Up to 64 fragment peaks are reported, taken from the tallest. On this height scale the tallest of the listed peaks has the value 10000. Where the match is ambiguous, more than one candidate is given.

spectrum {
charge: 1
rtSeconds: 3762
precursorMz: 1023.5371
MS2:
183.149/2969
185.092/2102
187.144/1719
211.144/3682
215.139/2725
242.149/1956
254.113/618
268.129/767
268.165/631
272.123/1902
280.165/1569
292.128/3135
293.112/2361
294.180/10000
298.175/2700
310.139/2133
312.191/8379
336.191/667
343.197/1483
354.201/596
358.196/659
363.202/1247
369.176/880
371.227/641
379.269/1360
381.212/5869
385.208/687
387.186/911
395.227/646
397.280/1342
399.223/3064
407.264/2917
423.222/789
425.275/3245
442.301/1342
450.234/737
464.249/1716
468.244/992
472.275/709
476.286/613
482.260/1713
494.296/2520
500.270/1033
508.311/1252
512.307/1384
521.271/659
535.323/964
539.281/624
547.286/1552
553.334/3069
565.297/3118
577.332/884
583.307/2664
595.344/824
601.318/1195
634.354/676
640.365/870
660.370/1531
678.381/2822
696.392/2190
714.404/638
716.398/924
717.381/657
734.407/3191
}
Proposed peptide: TTSPLTLQY (confidence 99%)
Chemical formula: C46H74N10O16 | Calculated monoisotopic mass: 1022.5284 Da | Intensity explained: 19% | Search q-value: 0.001 | Observed mass: 1022.530 Da | Order not fixed by the main ion series: T1-S3, Q8-Y9
Peak identities: 292.128 is y2-H2O, 310.139 is y2, 369.176 is b4-H2O, 387.186 is b4, 423.222 is y3, 472.275 is a5, 482.260 is b5-H2O, 500.270 is b5, 583.307 is b6-H2O, 601.318 is b6, 696.392 is b7-H2O, 714.404 is b7, 716.398 is y6-H2O, 717.381 is y6-NH3, 734.407 is y6

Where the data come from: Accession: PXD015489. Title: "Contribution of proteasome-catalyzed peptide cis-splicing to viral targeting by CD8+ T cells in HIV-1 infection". Material from Homo sapiens was analysed. Cells lysed, HLA-I complexes immunoprecipitated with W6/32, peptides acid-eluted, RP-HPLC fractionated (odd/even pools without beta2-microglobulin), label-free LC-MS/MS on Orbitrap Fusion Lumos with de novo sequencing. Experimental condition: strain: C8166; material: T cell line cells; treatment: uninfected; extract: HLA class I-bound peptides (W6/32 immunoprecipitation). Digestion enzyme: none used. Source instrument: Orbitrap Fusion Lumos.